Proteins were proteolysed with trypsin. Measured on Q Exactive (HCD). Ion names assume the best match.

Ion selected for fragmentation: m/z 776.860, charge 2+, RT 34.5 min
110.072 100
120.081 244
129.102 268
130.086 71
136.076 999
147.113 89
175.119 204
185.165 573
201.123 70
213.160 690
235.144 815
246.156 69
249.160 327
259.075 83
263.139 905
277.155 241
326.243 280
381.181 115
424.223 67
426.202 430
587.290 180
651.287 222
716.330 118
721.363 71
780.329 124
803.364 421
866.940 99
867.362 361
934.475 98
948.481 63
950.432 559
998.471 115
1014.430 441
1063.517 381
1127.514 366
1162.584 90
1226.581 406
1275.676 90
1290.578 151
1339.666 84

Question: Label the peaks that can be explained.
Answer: immonium Y 136.076, b2 263.139, a2 235.144, y9-CH4SO 950.432, y9 1014.430, b3 426.202, y8-CH4SO 803.364, y11-CH4SO 1226.581, y10-CH4SO 1063.517, y10 1127.514, y8 867.362, int. YL-CO 249.160, immonium F 120.081, int. YL 277.155, y6 651.287, y1 175.119, y6-CH4SO 587.290, y11 1290.578, y7 780.329, y7-CH4SO 716.330, int. YLF 424.223

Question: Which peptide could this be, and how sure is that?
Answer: YVYLFSEGNASM(ox)R
Reliability: 0.99

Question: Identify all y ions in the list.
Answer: y1, y6, y7, y8, y9, y10 and y11.